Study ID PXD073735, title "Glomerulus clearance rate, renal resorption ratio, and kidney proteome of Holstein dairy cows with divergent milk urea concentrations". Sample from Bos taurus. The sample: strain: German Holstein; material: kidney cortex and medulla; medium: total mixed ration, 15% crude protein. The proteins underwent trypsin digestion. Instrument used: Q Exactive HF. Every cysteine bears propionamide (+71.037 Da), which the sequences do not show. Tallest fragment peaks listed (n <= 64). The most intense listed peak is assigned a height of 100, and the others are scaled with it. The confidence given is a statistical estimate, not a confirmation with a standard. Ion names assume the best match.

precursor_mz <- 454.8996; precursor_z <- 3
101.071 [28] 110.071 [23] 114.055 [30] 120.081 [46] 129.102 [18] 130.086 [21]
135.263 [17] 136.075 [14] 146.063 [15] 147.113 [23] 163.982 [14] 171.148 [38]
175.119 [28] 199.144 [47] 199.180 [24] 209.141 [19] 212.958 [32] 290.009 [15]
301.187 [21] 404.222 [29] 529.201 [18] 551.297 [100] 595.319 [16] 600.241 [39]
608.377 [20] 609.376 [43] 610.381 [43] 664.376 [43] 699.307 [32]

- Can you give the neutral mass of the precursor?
  From (m/z − 1.00728) × 3 we get 1361.677 Da.

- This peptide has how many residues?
  Residue count: 11.

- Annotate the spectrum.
  - 175.12: y1 +R
- 404.22: y3 +QT
- 551.30: y4 +F
- 664.38: y5 +I
- 529.20: b4
- 600.24: b5 +A
- 699.31: b6 +V
- 101.07: immonium Q
- 120.08: immonium F

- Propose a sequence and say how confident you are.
  CPQEAVIFQTR
Match confidence: 99%

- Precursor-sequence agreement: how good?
  Calc. m/z 454.8993, error +0.6 ppm.

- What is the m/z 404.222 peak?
  That's y3 at m/z 404.222, in other words the last 3 residues (QTR), charge 1+.

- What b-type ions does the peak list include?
  b4, b5 and b6.

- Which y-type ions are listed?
  y1, y3, y4 and y5.